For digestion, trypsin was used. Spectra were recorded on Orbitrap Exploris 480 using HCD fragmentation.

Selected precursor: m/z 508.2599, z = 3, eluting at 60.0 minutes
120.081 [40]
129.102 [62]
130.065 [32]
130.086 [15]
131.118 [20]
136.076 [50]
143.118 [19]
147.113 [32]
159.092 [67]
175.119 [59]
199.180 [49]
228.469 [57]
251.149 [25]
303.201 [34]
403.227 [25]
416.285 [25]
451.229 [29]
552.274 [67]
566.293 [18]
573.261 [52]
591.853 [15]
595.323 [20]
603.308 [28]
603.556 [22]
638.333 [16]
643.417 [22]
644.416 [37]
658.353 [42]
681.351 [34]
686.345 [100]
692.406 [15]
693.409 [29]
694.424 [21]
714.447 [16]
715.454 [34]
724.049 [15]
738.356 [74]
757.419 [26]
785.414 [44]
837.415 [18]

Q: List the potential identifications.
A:
- SREEALVWTFER	0.99

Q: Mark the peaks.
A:
immonium F: 120.081
immonium W: 159.092
y1: 175.119
y3: 451.229
y4: 552.274
b5: 573.261
a6: 658.353
b6: 686.345
y5: 738.356
a7: 757.419
b7: 785.414
y6: 837.415
Apparently also in the isolation window: LLIHQSLAGGIIGVK, charge 3, m/z 506.98; its peaks: y1 147.113, y3 303.201, y4 416.285, y7 643.417, b6 692.406, y8 714.447